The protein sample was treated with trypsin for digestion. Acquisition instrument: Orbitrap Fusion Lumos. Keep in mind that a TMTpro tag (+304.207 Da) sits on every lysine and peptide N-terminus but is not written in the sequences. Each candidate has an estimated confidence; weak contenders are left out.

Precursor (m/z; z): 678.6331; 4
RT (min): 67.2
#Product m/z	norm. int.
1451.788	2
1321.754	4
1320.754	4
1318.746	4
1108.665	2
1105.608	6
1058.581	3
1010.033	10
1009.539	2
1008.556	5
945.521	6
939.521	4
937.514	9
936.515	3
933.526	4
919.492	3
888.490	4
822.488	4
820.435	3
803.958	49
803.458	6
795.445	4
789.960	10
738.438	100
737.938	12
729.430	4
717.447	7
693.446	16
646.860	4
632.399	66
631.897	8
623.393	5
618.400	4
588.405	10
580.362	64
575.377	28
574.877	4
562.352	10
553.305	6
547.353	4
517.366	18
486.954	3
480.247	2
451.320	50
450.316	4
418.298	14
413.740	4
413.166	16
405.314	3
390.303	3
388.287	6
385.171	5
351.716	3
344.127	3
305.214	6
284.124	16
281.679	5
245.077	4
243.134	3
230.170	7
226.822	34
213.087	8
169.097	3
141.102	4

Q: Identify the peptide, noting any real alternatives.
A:
  LVAEKNPDMPADELEK: 0.99

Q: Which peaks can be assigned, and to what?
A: int(PA-28) = 141.102 | int(PA) = 169.097 | int(PD) = 213.087 | int(EL) = 243.134 | int(DE) = 245.077 | y2-18^2 = 281.679 | int(PAD) = 284.124 | cleaved tag = 305.214 | int(PDM) = 344.127 | a1 = 390.303 | int(PADE) = 413.166 | b1 = 418.298 | y1 = 451.320 | b2 = 517.366 | int(KN) = 547.353 | y7^2 = 553.305 | y2-18 = 562.352 | b5^2 = 575.377 | y2 = 580.362 | b3 = 588.405 | b6-18^2 = 623.393 | b6^2 = 632.399 | y3 = 693.446 | b4 = 717.447 | b8-18^2 = 729.430 | b8^2 = 738.438 | b9-17^2 = 795.445 | b9^2 = 803.958 | y4 = 822.488 | b12-18^2 = 936.515 | y5 = 937.514 | b12^2 = 945.521 | y6 = 1008.556 | b13^2 = 1010.033 | y7 = 1105.608

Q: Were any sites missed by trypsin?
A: Yes: after K5 (1 in all).

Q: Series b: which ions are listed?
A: b1, b2, b3, b4, b5, b6, b8, b9, b12 and b13.